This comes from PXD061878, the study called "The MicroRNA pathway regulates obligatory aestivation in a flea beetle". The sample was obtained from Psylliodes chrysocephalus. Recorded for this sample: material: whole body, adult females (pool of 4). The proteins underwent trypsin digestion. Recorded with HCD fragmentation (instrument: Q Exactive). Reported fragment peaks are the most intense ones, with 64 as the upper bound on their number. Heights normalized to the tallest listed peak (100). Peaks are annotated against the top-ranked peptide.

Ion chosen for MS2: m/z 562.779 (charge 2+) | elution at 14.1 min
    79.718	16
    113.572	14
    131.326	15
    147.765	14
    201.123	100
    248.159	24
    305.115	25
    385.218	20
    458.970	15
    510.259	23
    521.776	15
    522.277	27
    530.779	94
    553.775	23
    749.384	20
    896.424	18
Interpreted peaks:
248.16,y2
385.22,y3
522.28,y4
896.42,y7
201.12,a2
530.78,precursor-CH4SO(2+)
553.78,precursor-H2O(2+)
ID: DIM[+15.9949]NIHHTK
Confidence in the match: very high
Protein: Superoxide dismutase (PSYICH_LOCUS7452, A0A9P0CQ10)
Taxon: Psylliodes chrysocephalus
Measured neutral mass: 1123.543 Da